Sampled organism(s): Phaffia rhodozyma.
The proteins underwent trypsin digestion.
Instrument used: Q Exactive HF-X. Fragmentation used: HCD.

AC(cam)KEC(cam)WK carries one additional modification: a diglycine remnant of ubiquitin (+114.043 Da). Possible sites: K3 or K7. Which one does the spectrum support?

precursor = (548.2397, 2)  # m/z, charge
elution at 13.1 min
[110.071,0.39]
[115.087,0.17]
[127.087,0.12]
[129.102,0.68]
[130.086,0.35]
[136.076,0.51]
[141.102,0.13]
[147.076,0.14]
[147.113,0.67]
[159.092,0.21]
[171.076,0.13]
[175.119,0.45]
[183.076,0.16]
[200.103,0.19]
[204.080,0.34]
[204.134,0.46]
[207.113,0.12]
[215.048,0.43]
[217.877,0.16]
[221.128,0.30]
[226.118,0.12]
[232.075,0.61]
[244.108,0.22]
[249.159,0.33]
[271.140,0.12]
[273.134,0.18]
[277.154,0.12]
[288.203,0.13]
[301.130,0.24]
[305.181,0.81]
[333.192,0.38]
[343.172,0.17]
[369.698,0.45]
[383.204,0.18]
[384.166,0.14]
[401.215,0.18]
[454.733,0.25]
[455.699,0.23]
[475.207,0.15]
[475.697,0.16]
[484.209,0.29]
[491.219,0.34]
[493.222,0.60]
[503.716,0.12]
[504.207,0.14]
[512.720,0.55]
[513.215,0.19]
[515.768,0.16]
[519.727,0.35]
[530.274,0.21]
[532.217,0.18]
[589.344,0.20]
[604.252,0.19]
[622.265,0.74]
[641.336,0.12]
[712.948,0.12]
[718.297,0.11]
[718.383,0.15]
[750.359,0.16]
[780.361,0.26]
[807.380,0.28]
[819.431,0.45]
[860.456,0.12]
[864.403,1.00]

So it is K3: AC(cam)K(gg)EC(cam)WK. Placement on K3 fits y1 at 147.113, y3 at 493.222 and y4 at 622.265; placement on K7 does not.

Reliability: 99%
Fragment annotation: 129.102 y1-H2O; 130.086 y1-NH3; 147.113 y1; 159.092 imm W; 204.080 a2; 232.075 b2; 333.192 y2; 493.222 y3; 503.716 y6-H2O^2+; 504.207 y6-NH3^2+; 512.720 y6^2+; 532.217 int. C(cam)K(gg)E; 604.252 y4-H2O; 622.265 y4; 718.297 int. K(gg)EC(cam)W; 864.403 y5